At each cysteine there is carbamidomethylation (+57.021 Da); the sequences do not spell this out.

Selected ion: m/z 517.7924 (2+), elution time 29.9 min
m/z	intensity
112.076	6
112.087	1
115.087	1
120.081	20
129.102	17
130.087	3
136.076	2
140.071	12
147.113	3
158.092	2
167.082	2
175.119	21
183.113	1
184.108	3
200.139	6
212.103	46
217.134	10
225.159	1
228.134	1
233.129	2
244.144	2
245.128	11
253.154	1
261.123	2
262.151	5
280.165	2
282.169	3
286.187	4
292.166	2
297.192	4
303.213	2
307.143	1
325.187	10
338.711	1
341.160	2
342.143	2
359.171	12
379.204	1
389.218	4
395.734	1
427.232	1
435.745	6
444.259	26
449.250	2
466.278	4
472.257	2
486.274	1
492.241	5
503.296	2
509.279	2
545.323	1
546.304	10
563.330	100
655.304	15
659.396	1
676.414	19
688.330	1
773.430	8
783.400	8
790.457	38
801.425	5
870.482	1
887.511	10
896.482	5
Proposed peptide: FPNIPYKR
Confidence in the match: 99%
Modified residues: none; Molecular formula: C50H75N13O11; Bonds covered: 7 of 7; Neutral mass: 1033.570 Da
Assignments: 112.087 (imm R-NH3); 120.081 (imm F); 136.076 (imm Y); 158.092 (y1-NH3); 175.119 (y1); 184.108 (int(PN-CO)); 200.139 (int(NI-CO)); 212.103 (int(PN)); 217.134 (a2); 228.134 (int(NI)); 233.129 (int(PY-CO)); 245.128 (b2); 261.123 (int(PY)); 282.169 (y4++); 286.187 (y2-NH3); 292.166 (int(YK)); 303.213 (y2); 325.187 (int(PNI)); 338.711 (y5++); 341.160 (b3-H2O); 342.143 (b3-NH3); 359.171 (b3); 389.218 (int(PYK)); 395.734 (y6++); 435.745 (y7-NH3++); 444.259 (y7++); 449.250 (y3-NH3); 466.278 (y3); 472.257 (b4); 509.279 (prec-NH3++); 545.323 (y4-H2O); 546.304 (y4-NH3); 563.330 (y4); 676.414 (y5); 773.430 (y6-NH3); 790.457 (y6); 870.482 (y7-NH3); 887.511 (y7)

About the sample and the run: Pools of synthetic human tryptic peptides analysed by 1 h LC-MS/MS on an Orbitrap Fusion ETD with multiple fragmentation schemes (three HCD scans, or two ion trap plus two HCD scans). These are HCD spectra. The sample consists of synthetic peptides.